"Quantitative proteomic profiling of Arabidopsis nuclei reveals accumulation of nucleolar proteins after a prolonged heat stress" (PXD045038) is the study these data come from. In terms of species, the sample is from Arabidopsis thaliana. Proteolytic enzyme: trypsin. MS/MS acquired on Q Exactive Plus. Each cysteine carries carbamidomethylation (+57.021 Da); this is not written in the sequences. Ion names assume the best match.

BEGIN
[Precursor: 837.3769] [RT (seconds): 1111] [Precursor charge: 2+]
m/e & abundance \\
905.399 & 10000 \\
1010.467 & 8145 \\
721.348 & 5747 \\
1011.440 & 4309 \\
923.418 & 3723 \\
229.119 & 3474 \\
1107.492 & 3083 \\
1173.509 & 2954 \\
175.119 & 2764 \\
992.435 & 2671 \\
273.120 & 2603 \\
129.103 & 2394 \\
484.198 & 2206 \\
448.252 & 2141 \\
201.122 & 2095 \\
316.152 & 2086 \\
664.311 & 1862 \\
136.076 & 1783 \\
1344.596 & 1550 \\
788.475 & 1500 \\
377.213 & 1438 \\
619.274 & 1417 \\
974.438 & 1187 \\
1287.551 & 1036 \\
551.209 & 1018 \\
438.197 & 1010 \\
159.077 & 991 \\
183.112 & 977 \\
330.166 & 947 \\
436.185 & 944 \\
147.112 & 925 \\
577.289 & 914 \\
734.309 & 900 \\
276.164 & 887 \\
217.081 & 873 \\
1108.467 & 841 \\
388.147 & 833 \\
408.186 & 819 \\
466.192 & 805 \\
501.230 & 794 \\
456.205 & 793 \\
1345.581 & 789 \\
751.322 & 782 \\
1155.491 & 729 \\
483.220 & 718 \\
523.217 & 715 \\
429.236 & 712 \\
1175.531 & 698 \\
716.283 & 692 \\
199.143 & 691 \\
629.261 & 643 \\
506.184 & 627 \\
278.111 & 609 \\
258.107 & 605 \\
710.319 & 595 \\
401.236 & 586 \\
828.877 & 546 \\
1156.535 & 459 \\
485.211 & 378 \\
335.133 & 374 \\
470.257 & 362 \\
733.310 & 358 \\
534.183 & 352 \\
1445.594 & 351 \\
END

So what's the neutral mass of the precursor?
1672.739 Da, i.e. (m/z − 1.00728) × 2.

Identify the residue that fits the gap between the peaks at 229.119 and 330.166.
Between the peaks lies a gap of 101.047, matching threonine (T), for which the residue mass is 101.048.

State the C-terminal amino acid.
Arginine, i.e. R.

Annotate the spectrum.
y1 +R: 175.119
y2 +T: 276.164
y3 +T: 377.213
y4 +A: 448.252
y5 +E: 577.289
y7 +GS: 721.348
y8 +W(+15.99): 923.418
y9 +S: 1010.467
y10 +Y: 1173.509
y11 +N: 1287.551
y12 +G: 1344.596
b2 +LD: 229.119
b3 +T: 330.166
b5 +GN: 501.230
b7 +YS: 751.322
y8-H2O: 905.399
y9-H2O: 992.435
y10-H2O: 1155.491
b5-H2O: 483.220
b5-NH3: 484.198
b7-H2O: 733.310
b7-NH3: 734.309
a2: 201.122
int. TG: 159.077
int. DT: 217.081
int. TGN: 273.120
int. NY: 278.111
int. GNY: 335.133
int. DTGN: 388.147
int. TGNY: 436.185
Imm-Y: 136.076

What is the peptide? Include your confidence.
LDTGNYSW(+15.99)GSEATTR 90%

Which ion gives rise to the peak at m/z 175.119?
The identity of the m/z 175.119 peak is y1: the last residue (R), charge 1+.